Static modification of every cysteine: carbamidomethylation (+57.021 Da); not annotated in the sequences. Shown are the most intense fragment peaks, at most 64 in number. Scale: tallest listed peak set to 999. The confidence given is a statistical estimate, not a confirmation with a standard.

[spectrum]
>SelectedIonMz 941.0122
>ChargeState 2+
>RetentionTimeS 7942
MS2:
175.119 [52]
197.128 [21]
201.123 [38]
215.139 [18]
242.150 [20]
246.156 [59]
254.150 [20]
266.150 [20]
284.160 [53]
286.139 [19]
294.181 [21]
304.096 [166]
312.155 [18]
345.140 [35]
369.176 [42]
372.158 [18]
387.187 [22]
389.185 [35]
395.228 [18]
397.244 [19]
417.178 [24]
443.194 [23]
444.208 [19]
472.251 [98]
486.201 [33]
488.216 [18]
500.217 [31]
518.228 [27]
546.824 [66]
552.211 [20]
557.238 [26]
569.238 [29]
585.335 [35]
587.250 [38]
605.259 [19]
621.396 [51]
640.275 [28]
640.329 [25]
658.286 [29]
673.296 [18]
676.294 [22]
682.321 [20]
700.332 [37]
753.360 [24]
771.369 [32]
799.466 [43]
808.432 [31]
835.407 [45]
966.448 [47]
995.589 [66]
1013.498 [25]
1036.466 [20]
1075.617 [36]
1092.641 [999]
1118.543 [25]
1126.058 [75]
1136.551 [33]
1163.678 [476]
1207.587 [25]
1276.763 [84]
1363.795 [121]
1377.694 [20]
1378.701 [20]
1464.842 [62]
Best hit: MGDLTSIAPPVTLLPEAR
Confidence: firm
Lower-ranked matches: none
Modified residues: none
Elemental formula: C83H141N21O26S
Calculated mass: 1880.0077 Da
Error: +1.1 ppm
Intensity explained: 75%
Cleavages seen: 12 of 17
Protein match: 2-hydroxyacyl-CoA lyase 1 (hacl1, A0A8C4H8H5)
Residues: 490-507
Species: Dicentrarchus labrax
Measured neutral mass: 1880.010 Da
Peak labels:
  175.119 y1
  197.128 PV internal
  201.123 SI internal
  215.139 LT internal
  246.156 y2
  266.150 APP internal
  286.139 GDL internal
  294.181 PPV internal
  304.096 b3
  387.187 GDLT internal
  389.185 a4
  395.228 PPVT internal
  417.178 b4
  472.251 y4
  500.217 b5-H2O
  518.228 b5
  546.824 y10++
  585.335 y5
  587.250 b6-H2O
  605.259 b6
  621.396 PPVTLL internal
  700.332 b7-H2O
  771.369 b8-H2O
  799.466 y7
  995.589 y9
  1075.617 y10-NH3
  1092.641 y10
  1163.678 y11
  1276.763 y12
  1363.795 y13
  1464.842 y14

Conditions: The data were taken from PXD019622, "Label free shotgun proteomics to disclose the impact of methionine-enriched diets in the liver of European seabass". The sample was obtained from Dicentrarchus labrax. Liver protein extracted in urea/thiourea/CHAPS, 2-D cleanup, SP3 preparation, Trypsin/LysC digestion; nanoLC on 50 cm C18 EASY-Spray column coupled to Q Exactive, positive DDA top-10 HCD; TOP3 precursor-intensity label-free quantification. Conditions of this sample: material: liver; time: 85 days of feeding. Proteins were digested with trypsin. Spectra were acquired on Q Exactive.